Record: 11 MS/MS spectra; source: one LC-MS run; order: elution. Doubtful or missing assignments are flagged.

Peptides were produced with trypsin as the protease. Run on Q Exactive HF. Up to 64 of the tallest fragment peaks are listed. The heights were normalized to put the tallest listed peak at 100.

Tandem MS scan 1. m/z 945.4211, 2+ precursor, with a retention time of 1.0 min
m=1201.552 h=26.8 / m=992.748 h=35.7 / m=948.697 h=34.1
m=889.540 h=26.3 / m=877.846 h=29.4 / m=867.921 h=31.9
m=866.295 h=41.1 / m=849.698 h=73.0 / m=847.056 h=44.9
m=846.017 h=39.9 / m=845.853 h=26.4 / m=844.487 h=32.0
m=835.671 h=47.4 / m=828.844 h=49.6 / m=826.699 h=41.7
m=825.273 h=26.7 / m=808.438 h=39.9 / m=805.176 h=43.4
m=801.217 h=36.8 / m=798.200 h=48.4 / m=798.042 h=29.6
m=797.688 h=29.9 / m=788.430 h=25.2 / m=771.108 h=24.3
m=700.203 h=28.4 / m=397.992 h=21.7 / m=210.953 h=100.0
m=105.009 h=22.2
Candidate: no peptide assigned

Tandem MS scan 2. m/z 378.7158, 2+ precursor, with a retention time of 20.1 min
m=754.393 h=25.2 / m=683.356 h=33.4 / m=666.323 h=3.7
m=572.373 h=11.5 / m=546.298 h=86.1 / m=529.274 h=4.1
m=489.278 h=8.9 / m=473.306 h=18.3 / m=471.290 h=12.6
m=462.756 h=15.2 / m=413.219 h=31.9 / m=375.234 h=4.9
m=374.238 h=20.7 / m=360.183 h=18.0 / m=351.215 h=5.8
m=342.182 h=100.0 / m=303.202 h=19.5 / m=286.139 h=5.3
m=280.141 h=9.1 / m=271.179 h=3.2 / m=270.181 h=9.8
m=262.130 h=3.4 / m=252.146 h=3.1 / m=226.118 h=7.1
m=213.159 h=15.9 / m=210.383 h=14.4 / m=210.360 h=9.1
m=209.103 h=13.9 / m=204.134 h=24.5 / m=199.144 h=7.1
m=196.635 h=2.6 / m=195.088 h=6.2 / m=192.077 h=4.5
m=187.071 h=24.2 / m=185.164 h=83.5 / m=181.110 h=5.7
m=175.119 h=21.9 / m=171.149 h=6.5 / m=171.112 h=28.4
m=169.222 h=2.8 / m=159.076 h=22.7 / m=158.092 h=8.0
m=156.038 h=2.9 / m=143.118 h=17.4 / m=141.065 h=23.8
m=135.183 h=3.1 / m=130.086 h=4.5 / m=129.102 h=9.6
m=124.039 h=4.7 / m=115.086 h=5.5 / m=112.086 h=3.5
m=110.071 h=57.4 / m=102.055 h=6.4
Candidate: LGDPAGVK, 0.65; or anything else, 0.35
Peaks accounted for:
303.202 → y3 +GVK
374.238 → y4 +A
471.290 → y5 +P
171.112 → b2 +LG
286.139 → b3 +D
129.102 → y1-H2O
130.086 → y1-NH3
143.118 → a2
Further peaks fit a co-eluting peptide: VIVAAHGNSLR, charge 3, m/z 379.56; its peaks: y1 175.119, b2 213.159, y3 375.234, y4 489.278, y5 546.298, y6 683.356, y7 754.393

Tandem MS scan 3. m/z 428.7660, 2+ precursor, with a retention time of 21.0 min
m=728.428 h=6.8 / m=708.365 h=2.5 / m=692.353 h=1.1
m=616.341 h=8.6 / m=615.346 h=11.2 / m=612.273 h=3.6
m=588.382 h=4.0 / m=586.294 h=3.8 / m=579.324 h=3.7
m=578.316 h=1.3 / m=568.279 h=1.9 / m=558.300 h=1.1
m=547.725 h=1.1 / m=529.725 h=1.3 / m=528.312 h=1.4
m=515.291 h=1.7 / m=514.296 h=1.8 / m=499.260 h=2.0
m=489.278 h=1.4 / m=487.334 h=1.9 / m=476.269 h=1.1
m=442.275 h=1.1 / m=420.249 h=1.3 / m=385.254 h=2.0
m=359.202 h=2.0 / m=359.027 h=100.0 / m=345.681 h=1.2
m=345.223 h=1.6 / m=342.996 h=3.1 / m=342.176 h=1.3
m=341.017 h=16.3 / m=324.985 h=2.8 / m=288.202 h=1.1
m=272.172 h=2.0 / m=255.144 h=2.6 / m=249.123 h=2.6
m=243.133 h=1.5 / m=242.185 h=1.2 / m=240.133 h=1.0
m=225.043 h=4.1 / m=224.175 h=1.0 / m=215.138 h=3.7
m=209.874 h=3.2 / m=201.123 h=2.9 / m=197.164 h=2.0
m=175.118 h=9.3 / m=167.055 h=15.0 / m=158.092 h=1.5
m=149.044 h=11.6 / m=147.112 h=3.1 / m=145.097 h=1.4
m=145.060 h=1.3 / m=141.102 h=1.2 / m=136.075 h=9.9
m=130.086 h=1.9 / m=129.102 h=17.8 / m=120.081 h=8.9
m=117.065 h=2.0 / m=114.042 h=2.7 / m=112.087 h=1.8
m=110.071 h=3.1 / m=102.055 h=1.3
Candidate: KLTELPR, 0.90
Mods: none | Precursor error: -0.4 ppm
Peaks accounted for:
175.118 → y1 +R
272.172 → y2 +P
385.254 → y3 +L
514.296 → y4 +E
615.346 → y5 +T
728.428 → y6 +L
242.185 → b2 +KL
158.092 → y1-NH3
255.144 → y2-NH3
224.175 → b2-H2O
420.249 → precursor-NH3 2+
102.055 → imm E
112.087 → imm R-NH3

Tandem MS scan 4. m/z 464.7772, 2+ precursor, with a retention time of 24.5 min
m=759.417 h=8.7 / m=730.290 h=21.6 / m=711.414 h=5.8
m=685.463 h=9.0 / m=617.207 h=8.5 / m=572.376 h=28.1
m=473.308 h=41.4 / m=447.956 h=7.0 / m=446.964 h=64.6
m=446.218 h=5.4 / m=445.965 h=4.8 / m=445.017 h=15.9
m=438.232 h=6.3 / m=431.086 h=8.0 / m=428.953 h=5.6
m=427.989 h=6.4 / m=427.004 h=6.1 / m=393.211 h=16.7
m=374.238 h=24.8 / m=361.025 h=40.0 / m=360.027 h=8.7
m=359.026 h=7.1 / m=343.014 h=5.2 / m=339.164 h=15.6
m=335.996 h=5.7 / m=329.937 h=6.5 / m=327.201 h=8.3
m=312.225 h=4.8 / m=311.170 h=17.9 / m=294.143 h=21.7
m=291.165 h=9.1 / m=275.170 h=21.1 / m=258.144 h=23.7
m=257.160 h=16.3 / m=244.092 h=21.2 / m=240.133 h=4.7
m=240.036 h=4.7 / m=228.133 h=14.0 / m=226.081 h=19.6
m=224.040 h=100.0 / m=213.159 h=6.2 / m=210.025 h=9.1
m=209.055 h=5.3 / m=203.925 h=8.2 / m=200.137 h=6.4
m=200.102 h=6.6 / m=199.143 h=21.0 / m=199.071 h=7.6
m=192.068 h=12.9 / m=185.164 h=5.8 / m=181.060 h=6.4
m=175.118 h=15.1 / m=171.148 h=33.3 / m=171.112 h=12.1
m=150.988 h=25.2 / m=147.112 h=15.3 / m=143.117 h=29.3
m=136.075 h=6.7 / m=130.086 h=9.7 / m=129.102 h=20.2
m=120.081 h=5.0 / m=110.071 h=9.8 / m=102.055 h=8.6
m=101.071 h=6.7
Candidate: ENIVVVQK, 0.98
Mods: none | Precursor error: +1.0 ppm
Peaks accounted for:
147.112 → y1 +K
275.170 → y2 +Q
374.238 → y3 +V
473.308 → y4 +V
572.376 → y5 +V
685.463 → y6 +I
244.092 → b2 +EN
129.102 → y1-H2O
130.086 → y1-NH3
257.160 → y2-H2O
258.144 → y2-NH3
226.081 → b2-H2O
339.164 → b3-H2O
438.232 → b4-H2O
102.055 → a1
312.225 → internal IVV
327.201 → internal NIV
101.071 → imm Q

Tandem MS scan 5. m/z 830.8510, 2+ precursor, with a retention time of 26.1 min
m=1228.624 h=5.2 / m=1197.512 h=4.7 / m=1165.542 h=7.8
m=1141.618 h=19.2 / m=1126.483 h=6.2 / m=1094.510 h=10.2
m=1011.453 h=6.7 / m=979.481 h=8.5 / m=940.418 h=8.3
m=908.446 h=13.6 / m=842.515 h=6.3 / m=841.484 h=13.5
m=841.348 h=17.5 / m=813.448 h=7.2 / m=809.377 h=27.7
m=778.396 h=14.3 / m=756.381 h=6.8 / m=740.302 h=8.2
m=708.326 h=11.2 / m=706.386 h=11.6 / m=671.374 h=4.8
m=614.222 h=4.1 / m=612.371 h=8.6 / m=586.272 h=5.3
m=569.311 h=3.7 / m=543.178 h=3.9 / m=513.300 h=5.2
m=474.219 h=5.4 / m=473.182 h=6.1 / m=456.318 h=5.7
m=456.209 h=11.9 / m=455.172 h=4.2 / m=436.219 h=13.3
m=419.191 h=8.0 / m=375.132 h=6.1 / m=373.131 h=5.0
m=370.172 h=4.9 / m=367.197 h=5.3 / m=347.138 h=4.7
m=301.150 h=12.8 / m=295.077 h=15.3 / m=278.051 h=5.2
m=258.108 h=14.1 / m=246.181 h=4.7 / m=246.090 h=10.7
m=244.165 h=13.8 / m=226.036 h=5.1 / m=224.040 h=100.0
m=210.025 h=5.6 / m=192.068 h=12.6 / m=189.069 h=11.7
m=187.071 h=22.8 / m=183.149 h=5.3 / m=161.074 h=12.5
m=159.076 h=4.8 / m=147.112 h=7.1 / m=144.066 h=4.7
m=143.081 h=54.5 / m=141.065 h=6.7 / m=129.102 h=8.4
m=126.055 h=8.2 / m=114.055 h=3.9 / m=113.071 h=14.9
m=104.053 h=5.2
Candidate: GMGEADSVTGNTC[+71.0371]GYK, 0.60; or anything else, 0.40
Peaks accounted for:
147.112 → y1 +K
367.197 → y3 +GY
189.069 → b2 +GM
246.090 → b3 +G
375.132 → b4 +E
129.102 → y1-H2O
1197.512 → y11-H2O
161.074 → a2
347.138 → a4
104.053 → imm M

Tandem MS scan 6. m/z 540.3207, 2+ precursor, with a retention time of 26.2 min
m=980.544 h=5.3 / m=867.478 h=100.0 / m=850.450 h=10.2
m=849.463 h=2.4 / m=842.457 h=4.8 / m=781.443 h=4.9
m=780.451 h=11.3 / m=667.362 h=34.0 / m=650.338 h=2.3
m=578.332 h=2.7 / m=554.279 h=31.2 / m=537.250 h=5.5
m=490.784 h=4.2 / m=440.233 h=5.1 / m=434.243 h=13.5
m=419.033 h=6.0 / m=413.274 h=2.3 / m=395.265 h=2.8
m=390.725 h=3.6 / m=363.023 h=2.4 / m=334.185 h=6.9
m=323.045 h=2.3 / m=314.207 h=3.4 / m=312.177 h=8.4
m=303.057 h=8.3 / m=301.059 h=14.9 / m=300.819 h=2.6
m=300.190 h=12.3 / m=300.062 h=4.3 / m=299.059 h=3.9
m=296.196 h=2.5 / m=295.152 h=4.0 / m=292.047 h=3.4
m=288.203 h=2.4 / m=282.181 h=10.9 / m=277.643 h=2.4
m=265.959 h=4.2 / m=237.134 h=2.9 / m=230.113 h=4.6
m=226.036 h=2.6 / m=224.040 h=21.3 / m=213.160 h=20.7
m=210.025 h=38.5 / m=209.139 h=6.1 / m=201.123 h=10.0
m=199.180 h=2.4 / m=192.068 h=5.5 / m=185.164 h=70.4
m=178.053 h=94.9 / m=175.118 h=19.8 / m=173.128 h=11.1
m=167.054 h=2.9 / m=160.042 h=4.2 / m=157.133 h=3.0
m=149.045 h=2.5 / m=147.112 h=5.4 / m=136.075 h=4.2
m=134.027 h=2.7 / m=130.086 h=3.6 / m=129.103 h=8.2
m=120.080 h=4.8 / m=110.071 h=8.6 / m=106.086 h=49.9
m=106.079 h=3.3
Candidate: VISLQVHQR, 0.65; or anything else, 0.35
Peaks accounted for:
175.118 → y1 +R
440.233 → y3 +HQ
667.362 → y5 +QV
334.185 → y5 2+
780.451 → y6 +L
390.725 → y6 2+
867.478 → y7 +S
434.243 → y7 2+
490.784 → y8 2+ +I
213.160 → b2 +VI
300.190 → b3 +S
413.274 → b4 +L
650.338 → y5-NH3
849.463 → y7-H2O
850.450 → y7-NH3
282.181 → b3-H2O
395.265 → b4-H2O
185.164 → a2
173.128 → internal IS-CO
201.123 → internal IS
209.139 → internal VH-CO
237.134 → internal VH
296.196 → internal ISL-H2O
314.207 → internal ISL
110.071 → imm H

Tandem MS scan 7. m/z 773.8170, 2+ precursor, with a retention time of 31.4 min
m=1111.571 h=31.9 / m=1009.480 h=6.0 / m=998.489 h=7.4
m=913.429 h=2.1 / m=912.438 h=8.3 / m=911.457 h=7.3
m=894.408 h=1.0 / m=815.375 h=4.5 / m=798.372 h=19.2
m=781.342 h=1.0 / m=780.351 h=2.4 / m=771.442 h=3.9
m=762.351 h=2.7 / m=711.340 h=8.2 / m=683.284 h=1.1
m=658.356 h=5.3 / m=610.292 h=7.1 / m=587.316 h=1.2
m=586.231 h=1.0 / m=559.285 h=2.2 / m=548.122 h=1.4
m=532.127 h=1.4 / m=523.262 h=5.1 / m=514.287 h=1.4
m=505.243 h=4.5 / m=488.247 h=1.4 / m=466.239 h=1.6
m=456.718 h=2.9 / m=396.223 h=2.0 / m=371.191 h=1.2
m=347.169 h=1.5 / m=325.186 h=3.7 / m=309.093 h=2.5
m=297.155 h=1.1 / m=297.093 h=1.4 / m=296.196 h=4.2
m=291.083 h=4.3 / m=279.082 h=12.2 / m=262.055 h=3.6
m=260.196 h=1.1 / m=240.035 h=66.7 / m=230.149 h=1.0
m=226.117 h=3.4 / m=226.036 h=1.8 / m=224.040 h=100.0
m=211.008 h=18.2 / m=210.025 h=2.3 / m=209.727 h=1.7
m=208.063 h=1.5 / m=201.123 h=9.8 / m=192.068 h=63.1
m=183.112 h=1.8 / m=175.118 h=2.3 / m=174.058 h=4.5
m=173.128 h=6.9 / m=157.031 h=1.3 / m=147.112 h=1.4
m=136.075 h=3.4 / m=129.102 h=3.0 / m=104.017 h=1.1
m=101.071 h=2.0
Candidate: unknown

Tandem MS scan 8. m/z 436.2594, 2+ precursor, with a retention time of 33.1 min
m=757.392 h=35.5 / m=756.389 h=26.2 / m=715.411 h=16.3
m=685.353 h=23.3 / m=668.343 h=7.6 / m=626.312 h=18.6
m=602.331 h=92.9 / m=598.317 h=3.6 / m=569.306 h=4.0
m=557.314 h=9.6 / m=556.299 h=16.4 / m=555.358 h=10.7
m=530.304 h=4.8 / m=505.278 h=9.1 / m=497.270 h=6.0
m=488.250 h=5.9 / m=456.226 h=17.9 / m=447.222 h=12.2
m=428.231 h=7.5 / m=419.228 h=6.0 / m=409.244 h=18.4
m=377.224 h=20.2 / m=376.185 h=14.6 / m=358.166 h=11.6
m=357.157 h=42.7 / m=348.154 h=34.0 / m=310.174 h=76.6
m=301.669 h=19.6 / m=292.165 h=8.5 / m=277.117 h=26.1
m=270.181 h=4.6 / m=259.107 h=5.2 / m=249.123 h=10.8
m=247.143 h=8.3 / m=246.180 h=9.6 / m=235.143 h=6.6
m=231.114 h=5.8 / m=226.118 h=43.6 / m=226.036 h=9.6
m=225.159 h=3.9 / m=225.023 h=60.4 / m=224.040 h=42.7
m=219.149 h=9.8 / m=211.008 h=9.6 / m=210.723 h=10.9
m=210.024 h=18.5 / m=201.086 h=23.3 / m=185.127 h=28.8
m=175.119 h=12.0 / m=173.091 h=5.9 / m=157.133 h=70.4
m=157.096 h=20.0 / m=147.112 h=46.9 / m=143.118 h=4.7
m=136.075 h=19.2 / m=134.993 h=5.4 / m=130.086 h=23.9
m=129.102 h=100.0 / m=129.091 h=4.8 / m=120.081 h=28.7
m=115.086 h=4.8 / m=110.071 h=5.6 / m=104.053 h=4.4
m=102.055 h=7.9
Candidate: GVIPQMVK, 0.90
Mods: none | Precursor error: +5.2 ppm
Peaks accounted for:
147.112 → y1 +K
246.180 → y2 +V
377.224 → y3 +M
505.278 → y4 +Q
602.331 → y5 +P
301.669 → y5 2+
715.411 → y6 +I
157.096 → b2 +GV
270.181 → b3 +I
130.086 → y1-NH3
488.250 → y4-NH3
129.102 → a2
357.157 → internal PQM
456.226 → internal PQMV
104.053 → imm M

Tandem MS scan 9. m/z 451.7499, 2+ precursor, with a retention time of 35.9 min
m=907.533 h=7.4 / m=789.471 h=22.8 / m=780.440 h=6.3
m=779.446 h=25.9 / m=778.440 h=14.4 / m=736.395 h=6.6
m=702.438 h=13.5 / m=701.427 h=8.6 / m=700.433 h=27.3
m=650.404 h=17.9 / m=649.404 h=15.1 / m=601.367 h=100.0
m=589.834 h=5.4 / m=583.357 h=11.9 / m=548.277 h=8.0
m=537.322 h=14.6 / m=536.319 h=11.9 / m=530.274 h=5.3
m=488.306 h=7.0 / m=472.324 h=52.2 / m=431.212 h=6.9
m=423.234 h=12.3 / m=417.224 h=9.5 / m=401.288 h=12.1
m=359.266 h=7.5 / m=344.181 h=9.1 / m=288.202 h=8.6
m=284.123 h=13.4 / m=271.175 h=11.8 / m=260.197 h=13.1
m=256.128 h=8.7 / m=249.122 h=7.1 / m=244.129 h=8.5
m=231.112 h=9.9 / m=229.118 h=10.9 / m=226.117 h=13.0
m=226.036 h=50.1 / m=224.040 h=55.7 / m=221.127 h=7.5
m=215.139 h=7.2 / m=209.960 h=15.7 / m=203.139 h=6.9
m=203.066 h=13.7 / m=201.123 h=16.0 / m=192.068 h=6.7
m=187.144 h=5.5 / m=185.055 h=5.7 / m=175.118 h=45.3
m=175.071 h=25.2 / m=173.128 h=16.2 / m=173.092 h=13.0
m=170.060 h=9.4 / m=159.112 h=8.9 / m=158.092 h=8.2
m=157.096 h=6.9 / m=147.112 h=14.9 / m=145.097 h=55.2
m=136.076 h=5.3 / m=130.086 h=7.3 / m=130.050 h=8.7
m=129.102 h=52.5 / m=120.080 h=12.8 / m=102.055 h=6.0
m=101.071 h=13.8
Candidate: DSVEAILR, 0.98
Mods: none | Precursor error: -1.8 ppm
Peaks accounted for:
175.118 → y1 +R
288.202 → y2 +L
401.288 → y3 +I
472.324 → y4 +A
601.367 → y5 +E
700.433 → y6 +V
203.066 → b2 +DS
158.092 → y1-NH3
271.175 → y2-NH3
583.357 → y5-H2O
185.055 → b2-H2O
284.123 → b3-H2O
175.071 → a2
102.055 → imm E
Further peaks fit a co-eluting peptide: TAGVDKEILTFR, charge 3, m/z 450.59; its peaks: b2 173.092, y3 423.234, y4 536.319, y5 649.404, y6 778.440

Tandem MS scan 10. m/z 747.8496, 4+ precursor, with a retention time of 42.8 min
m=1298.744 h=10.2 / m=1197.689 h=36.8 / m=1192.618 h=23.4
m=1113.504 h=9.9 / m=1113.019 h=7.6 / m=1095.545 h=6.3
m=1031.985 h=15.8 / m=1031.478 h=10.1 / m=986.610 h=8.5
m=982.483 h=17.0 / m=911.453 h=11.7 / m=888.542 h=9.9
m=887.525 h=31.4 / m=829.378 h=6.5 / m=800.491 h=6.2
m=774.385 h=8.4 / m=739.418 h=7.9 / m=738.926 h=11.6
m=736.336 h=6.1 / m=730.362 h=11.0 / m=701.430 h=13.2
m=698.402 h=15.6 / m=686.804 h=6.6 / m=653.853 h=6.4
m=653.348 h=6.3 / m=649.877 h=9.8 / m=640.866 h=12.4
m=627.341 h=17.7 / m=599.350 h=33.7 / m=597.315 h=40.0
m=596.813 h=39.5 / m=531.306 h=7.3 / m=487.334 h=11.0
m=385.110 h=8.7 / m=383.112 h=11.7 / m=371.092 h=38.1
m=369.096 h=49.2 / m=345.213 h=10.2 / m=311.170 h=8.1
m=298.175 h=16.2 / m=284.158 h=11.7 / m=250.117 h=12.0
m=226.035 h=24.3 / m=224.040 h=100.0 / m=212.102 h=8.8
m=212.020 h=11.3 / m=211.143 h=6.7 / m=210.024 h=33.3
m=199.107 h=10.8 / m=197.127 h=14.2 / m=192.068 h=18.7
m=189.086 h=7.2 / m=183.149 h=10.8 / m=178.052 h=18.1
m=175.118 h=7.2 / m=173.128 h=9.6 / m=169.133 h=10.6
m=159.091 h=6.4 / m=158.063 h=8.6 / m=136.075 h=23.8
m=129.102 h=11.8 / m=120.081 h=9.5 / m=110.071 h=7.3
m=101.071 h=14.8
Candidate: no reliable match

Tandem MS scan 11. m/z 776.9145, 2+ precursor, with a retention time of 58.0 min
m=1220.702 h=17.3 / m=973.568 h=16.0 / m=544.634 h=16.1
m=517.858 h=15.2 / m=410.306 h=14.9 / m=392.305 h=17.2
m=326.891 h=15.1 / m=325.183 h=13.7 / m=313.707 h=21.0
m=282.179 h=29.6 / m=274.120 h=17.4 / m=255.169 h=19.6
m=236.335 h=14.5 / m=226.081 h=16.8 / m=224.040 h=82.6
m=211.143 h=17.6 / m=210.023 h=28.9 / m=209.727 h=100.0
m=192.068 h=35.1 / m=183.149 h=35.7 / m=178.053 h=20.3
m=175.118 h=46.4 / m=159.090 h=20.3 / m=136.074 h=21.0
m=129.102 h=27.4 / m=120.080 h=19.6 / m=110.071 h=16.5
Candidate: no confident match